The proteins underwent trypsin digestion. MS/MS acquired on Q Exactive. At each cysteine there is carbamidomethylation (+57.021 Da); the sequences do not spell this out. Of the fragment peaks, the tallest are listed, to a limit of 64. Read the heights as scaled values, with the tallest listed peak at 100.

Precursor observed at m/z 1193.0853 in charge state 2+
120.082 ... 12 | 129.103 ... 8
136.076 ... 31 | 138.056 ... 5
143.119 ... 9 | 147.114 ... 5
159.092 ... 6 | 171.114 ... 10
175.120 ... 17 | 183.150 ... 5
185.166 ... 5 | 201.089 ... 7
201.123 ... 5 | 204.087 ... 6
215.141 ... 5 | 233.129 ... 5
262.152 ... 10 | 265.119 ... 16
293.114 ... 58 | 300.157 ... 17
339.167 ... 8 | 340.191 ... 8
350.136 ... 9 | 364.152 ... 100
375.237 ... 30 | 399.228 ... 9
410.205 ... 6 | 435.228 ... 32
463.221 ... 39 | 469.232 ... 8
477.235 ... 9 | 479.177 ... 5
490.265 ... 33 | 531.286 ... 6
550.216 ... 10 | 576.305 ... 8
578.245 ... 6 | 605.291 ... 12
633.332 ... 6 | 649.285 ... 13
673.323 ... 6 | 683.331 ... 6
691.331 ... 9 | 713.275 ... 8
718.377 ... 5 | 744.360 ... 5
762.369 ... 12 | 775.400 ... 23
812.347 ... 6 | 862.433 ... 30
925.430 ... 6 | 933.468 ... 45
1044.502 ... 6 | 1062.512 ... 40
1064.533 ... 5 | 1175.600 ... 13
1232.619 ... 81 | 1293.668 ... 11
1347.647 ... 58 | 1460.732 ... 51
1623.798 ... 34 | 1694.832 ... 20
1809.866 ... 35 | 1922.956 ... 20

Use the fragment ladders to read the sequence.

Since the precursor at m/z 1193.0853 has charge 2+, its neutral mass is 2384.156 Da.

The y ladder begins at 19.018 (water plus a proton) and is read from the C-terminus:
y1 175.120: +156.102 = R
y2 262.152: +87.032 = S
y3 375.237: +113.085 = L/I
y4 490.265: +115.028 = D
y5 605.291: +115.026 = D
y6 718.377: +113.086 = L/I
y7 775.400: +57.023 = G
y8 862.433: +87.033 = S
y9 933.468: +71.035 = A
y10 1062.512: +129.044 = E
y11 1175.600: +113.088 = L/I
y12 1232.619: +57.019 = G
y13 1347.647: +115.028 = D
y14 1460.732: +113.085 = L/I
y15 1623.798: +163.066 = Y
y16 1694.832: +71.034 = A
y17 1809.866: +115.034 = D
y18 1922.956: +113.090 = L/I
Remaining mass between the last y ion and MH+: 462.21 = a stretch that the mass alone does not identify

b series read N-terminus first; origin at a proton (1.007):
b2 293.114: +292.107 = tentatively E + Y, order unknown
b3 364.152: +71.038 = A
b4 463.221: +99.069 = V
b5 576.305: +113.084 = L/I
b6 691.331: +115.026 = D
b7 762.369: +71.038 = A
b8 925.430: +163.061 = Y

These steps get as far as [292.107 Da]AVLDAYLDGLEASGLDDLSR, leaving the gaps open. Read L as L or I.

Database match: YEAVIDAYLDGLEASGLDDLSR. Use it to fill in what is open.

- YE: calculated 292.106, observed 292.107
Peptide mass: 2384.138 Da (calculated).

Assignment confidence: very strong
Annotation: {"y1": 175.120, "y2": 262.152, "y3": 375.237, "y4": 490.265, "y5": 605.291, "y6": 718.377, "y7": 775.400, "y8": 862.433, "y9": 933.468, "y10": 1062.512, "y11": 1175.600, "y12": 1232.619, "y13": 1347.647, "y14": 1460.732, "y15": 1623.798, "y16": 1694.832, "y17": 1809.866, "y18": 1922.956, "b2": 293.114, "b3": 364.152, "b4": 463.221, "b5": 576.305, "b6": 691.331, "b7": 762.369, "b8": 925.430, "y10-H2O": 1044.502, "b6-H2O": 673.323, "b7-H2O": 744.360, "a2": 265.119, "a4": 435.228, "internal AV-CO": 143.119, "internal AV": 171.114, "internal EA": 201.089, "internal LS": 201.123, "internal EAV": 300.157, "internal DAY": 350.136, "internal AVID": 399.228, "imm. Y": 136.076}